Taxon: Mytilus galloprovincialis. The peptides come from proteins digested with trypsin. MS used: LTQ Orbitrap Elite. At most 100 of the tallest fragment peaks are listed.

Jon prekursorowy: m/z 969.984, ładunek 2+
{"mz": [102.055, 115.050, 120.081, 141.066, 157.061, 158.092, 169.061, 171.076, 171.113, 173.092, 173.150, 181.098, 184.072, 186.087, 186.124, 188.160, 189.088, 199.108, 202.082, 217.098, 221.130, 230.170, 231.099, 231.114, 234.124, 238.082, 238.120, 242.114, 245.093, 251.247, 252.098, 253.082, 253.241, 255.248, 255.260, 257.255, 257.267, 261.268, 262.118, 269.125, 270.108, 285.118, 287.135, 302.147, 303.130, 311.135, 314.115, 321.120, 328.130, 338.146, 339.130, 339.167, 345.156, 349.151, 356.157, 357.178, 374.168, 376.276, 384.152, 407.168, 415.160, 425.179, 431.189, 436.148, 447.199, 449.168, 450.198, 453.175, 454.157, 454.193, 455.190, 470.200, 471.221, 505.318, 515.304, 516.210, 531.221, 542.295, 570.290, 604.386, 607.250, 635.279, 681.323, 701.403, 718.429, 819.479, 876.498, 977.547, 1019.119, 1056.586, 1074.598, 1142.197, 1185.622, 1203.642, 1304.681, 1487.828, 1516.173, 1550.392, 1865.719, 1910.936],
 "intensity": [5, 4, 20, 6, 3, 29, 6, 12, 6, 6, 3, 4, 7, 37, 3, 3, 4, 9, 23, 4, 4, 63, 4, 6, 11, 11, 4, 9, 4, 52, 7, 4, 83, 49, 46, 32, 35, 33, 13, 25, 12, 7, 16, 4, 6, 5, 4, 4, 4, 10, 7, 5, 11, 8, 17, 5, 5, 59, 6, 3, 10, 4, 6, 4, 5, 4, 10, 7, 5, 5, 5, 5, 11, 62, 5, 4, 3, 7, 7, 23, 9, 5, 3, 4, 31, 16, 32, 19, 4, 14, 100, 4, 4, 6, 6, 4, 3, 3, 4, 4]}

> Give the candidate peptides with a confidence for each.
1) NATSNFTEPTGTNVEK[+229.1629]	99%

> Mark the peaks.
376.276 -> y1 | 505.318 -> y2 | 604.386 -> y3 | 718.429 -> y4 | 819.479 -> y5 | 876.498 -> y6 | 977.547 -> y7 | 1074.598 -> y8 | 1203.642 -> y9 | 1304.681 -> y10 | 186.087 -> b2 | 287.135 -> b3 | 374.168 -> b4 | 635.279 -> b6 | 701.403 -> y4-NH3 | 1056.586 -> y8-H2O | 1185.622 -> y9-H2O | 169.061 -> b2-NH3 | 269.125 -> b3-H2O | 270.108 -> b3-NH3 | 356.157 -> b4-H2O | 470.200 -> b5-H2O | 158.092 -> a2 | 171.076 -> internal TS-H2O | 171.113 -> internal PT-CO | 173.092 -> internal AT | 181.098 -> internal PT-H2O | 184.072 -> internal SN-H2O | 189.088 -> internal TS | 199.108 -> internal PT | 202.082 -> internal SN | 231.099 -> internal TE | 234.124 -> internal NF-CO | 262.118 -> internal NF | 285.118 -> internal TSN-H2O | 303.130 -> internal TSN | 349.151 -> internal SNF | 357.178 -> internal PTGT | 450.198 -> internal TSNF | 471.221 -> internal PTGTN | 570.290 -> internal PTGTNV | 102.055 -> imm E | 120.081 -> imm F | 230.170 -> tag ion

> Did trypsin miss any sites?
Zero.

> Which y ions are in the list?
y1, y2, y3, y4, y5, y6, y7, y8, y9 and y10.